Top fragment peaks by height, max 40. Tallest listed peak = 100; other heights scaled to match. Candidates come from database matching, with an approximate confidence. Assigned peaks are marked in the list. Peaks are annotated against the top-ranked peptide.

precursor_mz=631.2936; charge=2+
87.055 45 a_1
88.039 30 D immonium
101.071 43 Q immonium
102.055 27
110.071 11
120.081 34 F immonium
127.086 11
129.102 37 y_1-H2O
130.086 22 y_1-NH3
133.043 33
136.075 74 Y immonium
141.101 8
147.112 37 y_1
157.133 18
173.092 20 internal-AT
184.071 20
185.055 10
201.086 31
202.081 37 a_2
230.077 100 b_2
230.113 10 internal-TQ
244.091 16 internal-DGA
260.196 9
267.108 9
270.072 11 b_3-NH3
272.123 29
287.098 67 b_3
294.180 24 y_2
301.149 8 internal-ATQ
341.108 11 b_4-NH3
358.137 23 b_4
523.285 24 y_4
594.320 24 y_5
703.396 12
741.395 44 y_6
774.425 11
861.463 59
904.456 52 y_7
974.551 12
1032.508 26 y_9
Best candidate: NDGAYFATQFK
Chance of being right: 99%
Monoisotopic mass: 1260.5775 Da
Mass error: -3.8 ppm
Matched intensity: 73%
Bond coverage: 8 of 10
Measured neutral mass: 1260.573 Da
Order not shown by the fragments: N1-D2, T8-Q9

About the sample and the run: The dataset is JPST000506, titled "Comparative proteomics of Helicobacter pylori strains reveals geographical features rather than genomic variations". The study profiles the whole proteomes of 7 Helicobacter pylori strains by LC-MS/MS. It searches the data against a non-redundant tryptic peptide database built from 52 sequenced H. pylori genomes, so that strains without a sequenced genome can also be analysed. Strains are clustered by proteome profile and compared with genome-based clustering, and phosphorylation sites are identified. Experimental condition: organism: Helicobacter pylori. For digestion, trypsin was used.